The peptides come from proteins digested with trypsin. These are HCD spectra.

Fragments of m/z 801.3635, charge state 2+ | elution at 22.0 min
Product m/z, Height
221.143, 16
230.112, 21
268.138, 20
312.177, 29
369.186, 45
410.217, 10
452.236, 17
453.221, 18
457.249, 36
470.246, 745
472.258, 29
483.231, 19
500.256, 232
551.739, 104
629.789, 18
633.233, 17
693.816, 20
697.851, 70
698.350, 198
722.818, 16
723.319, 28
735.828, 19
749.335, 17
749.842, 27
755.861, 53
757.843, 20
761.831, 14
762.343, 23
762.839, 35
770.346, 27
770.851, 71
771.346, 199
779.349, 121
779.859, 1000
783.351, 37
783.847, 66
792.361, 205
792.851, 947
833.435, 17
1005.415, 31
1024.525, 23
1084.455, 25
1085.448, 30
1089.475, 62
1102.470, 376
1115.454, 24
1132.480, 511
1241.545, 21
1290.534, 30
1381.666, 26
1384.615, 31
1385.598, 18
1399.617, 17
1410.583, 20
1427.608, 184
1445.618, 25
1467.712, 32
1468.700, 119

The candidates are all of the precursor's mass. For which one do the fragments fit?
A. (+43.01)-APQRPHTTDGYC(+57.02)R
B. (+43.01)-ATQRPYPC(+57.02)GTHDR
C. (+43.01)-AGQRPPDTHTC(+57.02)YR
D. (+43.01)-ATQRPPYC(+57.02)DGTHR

D, (+43.01)-ATQRPPYC(+57.02)DGTHR.

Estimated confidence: almost certain, 99%
Marked peaks: [(312.177, "y2 +HR"), (470.246, "y4 +GT"), (1005.415, "y8"), (1102.470, "y9 +P"), (551.739, "y9++"), (629.789, "y10++ +R"), (693.816, "y11++ +Q"), (500.256, "b4"), (1132.480, "b9"), (1427.608, "b12 +GTH"), (452.236, "y4-H2O"), (453.221, "y4-NH3"), (1084.455, "y9-H2O"), (1085.448, "y9-NH3"), (1241.545, "y10-NH3"), (735.828, "y12-NH3++"), (483.231, "b4-NH3"), (1115.454, "b9-NH3"), (1410.583, "b12-NH3"), (472.258, "a4"), (1399.617, "a12"), (792.361, "precursor-H2O++"), (792.851, "precursor-NH3++"), (230.112, "internal TQ"), (633.233, "internal PPYC(+57.02)D")]